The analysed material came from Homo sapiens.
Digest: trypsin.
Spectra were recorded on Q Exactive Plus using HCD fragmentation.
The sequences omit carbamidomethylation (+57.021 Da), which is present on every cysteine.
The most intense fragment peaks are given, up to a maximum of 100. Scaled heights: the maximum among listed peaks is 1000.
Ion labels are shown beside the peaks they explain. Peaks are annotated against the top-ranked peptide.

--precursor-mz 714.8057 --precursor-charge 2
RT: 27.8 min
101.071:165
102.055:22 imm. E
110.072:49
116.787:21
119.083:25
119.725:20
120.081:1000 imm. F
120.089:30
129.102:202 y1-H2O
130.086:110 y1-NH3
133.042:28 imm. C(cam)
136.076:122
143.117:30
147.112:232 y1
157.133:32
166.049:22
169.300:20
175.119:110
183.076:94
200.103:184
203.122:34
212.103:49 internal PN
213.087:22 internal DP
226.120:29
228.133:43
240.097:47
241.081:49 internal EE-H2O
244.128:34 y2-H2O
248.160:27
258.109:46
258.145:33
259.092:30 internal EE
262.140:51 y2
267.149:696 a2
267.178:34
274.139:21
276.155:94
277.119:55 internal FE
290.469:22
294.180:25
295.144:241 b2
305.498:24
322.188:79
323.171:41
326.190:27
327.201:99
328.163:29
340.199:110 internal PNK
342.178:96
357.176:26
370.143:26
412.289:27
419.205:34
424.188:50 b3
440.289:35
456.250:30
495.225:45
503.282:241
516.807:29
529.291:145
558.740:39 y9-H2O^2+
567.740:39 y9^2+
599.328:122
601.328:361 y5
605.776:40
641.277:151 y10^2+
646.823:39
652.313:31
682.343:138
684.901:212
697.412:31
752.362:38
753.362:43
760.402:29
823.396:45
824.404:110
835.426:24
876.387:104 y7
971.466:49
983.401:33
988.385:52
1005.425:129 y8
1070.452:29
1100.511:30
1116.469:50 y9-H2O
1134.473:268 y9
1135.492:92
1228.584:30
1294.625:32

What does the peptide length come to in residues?
The peptide is 11 residues long.

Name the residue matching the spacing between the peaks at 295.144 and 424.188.
The match is glutamate (E): gap 129.044, residue mass 129.043.

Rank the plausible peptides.
FFEECDPNKDK (prob. 99%)

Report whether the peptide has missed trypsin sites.
1 in total, after K9.